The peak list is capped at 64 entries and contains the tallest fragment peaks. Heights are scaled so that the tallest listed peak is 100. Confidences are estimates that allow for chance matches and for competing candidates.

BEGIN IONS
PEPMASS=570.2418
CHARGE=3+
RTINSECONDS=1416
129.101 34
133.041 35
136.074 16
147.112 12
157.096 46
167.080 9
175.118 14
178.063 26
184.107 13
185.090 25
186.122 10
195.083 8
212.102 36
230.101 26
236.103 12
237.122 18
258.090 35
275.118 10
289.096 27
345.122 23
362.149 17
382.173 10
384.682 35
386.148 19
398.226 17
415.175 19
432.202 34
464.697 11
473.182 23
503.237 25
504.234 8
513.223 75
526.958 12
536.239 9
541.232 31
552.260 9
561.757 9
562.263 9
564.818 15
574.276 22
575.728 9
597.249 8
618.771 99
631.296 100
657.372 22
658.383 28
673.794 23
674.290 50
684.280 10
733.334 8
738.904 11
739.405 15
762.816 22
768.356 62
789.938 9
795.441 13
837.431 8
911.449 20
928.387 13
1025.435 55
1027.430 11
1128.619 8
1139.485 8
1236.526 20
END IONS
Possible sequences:
1. SPC[+57.0215]QPNPC[+57.0215]HGAAPC[+57.0215]R [99%]
Modified residues: carbamidomethylation on C3, carbamidomethylation on C8 and carbamidomethylation on C14 | Molecular formula: C67H105N25O22S3 | Calculated monoisotopic mass: 1707.7028 Da | From protein: Agrin (AGRN, O00468) | Residues: 1590-1604 | Species: Homo sapiens | Residues whose order the peaks leave open: P13-C14
Peak identities: imm C(cam) (133.04); a2 (157.10); b2-H2O (167.08); y1 (175.12); PN-CO internal (184.11); b2 (185.09); PN internal (212.10); PC[+57.0215] internal (258.09); C[+57.0215]Q internal (289.10); b3 (345.12); y7++ (384.68); PC[+57.0215]Q internal (386.15); y3-NH3 (415.18); y3 (432.20); y8++ (464.70); b4 (473.18); y4 (503.24); y9++ (513.22); y14+++ (541.23); y5 (574.28); y11++ (618.77); y6 (631.30); y12-NH3++ (674.29); b6 (684.28); y13++ (762.82); y7 (768.36); y8 (928.39); y9 (1025.44); y10 (1139.49); y11 (1236.53)

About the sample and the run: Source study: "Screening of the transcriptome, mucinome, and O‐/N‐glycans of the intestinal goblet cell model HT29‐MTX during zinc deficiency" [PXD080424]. Species of origin: Homo sapiens. Enzyme: trypsin. MS2 spectra: HCD, acquired on Orbitrap Eclipse.